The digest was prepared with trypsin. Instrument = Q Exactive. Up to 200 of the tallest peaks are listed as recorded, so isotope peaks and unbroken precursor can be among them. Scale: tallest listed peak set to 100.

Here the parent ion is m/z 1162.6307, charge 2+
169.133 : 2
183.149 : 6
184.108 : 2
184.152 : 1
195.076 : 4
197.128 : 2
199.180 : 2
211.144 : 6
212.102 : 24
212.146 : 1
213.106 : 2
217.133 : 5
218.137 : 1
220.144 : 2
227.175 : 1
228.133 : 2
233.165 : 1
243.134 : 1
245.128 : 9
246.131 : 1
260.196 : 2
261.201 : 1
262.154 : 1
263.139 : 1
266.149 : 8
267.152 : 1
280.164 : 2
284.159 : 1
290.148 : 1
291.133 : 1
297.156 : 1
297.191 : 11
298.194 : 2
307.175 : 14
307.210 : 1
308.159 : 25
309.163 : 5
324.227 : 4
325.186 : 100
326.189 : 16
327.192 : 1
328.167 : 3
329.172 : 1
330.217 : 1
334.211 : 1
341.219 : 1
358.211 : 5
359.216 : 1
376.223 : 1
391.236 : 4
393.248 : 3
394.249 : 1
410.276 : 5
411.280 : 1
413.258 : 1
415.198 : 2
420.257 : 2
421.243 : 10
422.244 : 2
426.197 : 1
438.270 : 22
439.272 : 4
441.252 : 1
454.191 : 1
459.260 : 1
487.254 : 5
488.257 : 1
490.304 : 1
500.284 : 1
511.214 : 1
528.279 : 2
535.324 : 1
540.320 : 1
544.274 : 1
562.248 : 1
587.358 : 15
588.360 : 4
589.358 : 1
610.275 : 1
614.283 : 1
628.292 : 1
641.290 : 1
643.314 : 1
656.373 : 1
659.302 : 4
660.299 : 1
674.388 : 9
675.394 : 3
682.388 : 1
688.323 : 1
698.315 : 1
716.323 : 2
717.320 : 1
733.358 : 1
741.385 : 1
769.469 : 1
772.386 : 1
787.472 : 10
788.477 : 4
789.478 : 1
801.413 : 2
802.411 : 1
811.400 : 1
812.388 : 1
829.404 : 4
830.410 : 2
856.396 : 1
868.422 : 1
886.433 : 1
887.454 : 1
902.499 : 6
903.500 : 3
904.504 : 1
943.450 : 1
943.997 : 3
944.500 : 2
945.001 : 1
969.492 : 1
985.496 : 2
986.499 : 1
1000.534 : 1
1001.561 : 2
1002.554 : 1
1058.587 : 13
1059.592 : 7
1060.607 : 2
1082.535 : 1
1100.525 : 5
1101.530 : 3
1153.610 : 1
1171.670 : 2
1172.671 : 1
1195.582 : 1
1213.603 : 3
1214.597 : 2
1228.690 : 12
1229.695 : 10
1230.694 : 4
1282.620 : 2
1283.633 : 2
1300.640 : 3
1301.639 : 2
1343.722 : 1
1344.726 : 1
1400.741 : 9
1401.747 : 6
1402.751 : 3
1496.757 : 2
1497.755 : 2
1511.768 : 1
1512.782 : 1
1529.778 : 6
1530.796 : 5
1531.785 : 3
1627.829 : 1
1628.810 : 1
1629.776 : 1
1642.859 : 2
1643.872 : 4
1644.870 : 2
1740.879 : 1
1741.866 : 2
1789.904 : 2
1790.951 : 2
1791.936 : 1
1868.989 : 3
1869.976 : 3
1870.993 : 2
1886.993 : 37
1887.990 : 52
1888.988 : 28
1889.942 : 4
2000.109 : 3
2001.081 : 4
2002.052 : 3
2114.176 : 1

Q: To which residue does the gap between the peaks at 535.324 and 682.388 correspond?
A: The spacing comes out at 147.064. That corresponds to phenylalanine (F), residue mass 147.068.

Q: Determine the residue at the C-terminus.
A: K, lysine.

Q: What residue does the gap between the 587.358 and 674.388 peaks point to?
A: The spacing of 87.030 matches serine (S), whose residue mass is 87.032.

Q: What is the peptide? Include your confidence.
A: NPIIPFIEGDGIGVDISPVMIK
Estimated confidence: almost certain, 99%

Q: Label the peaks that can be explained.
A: 169.133 (PV-CO internal), 183.149 (PI-CO internal), 184.108 (a2), 184.152 (PI-CO internal+i), 195.076 (b2-NH3), 197.128 (PV internal), 199.180 (II-CO internal), 211.144 (PI internal), 212.102 (b2), 212.146 (PI internal+i), 213.106 (b2+i), 217.133 (PF-CO internal), 218.137 (PF-CO internal+i), 227.175 (II internal), 228.133 (GIG internal), 243.134 (IE internal), 245.128 (PF internal), 246.131 (PF internal+i), 260.196 (y2), 261.201 (y2+i), 266.149 (SPV-H2O internal), 267.152 (SPV-H2O internal+i), 284.159 (SPV internal), 297.191 (a3), 298.194 (a3+i), 307.175 (b3-H2O), 308.159 (b3-NH3), 309.163 (b3-NH3+i), 324.227 (PII internal), 325.186 (b3), 326.189 (b3+i), 327.192 (b3+2i), 328.167 (PVM internal), 329.172 (PVM internal+i), 358.211 (IPF internal), 359.216 (IPF internal+i), 391.236 (y3), 410.276 (a4), 411.280 (a4+i), 415.198 (SPVM internal), 420.257 (b4-H2O), 421.243 (b4-NH3), 422.244 (b4-NH3+i), 438.270 (b4), 439.272 (b4+i), 441.252 (PVMI internal), 487.254 (PFIE internal), 488.257 (PFIE internal+i), 490.304 (y4), 535.324 (b5), 544.274 (PFIEG internal), 587.358 (y5), 588.360 (y5+i), 656.373 (y6-H2O), 659.302 (PFIEGD internal), 660.299 (PFIEGD internal+i), 674.388 (y6), 675.394 (y6+i), 682.388 (b6), 787.472 (y7), 788.477 (y7+i), 789.478 (y7+2i), 902.499 (y8), 903.500 (y8+i), 904.504 (y8+2i), 943.997 (y18(2+)), 944.500 (y18(2+)+i), 945.001 (y18(2+)+2i), 1000.534 (y19(2+)), 1001.561 (y9), 1058.587 (y10), 1059.592 (y10+i), 1171.670 (y11), 1172.671 (y11+i), 1228.690 (y12), 1229.695 (y12+i), 1230.694 (y12+2i), 1343.722 (y13), 1344.726 (y13+i), 1400.741 (y14), 1401.747 (y14+i), 1402.751 (y14+2i), 1511.768 (y15-H2O), 1512.782 (y15-H2O+i), 1529.778 (y15), 1642.859 (y16), 1643.872 (y16+i), 1644.870 (y16+2i), 1868.989 (y18-H2O), 1886.993 (y18), 1887.990 (y18+i), 1888.988 (y18+2i)

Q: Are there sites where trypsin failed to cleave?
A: No, none.